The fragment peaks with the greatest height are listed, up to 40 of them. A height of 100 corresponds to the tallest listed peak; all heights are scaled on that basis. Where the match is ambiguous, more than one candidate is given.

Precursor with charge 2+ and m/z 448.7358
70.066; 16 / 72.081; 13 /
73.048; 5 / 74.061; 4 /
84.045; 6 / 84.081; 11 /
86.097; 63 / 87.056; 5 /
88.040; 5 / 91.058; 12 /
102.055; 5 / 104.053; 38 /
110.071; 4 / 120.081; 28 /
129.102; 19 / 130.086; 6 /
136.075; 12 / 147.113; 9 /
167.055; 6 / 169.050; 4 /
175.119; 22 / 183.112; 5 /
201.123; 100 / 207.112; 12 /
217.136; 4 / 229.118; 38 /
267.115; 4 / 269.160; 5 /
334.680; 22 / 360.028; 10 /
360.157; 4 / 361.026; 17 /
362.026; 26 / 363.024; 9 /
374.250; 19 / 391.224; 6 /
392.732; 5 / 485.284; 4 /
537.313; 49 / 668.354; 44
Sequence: (ac)-VSMSFKR - moderate, 65%
Precursor neutral mass: 895.457 Da
Fragment annotation: 201.123: a_2, 537.313: y_4, 668.354: y_5, 229.118: b_2, 104.053: M immonium, 120.081: F immonium, 175.119: y_1, 334.680: y_5^2+, 72.081: V immonium, 84.081: K-NH3 immonium, 269.160: y_4^2+, 360.157: b_3

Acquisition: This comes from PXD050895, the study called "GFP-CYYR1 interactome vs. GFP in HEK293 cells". The material is from Homo sapiens. Sample conditions: strain: HEK293; material: cell lysate; extract: GFP-Trap affinity pull-down. Digestion enzyme: trypsin. The fragmentation method was HCD, and the measurements were made on Q Exactive HF-X.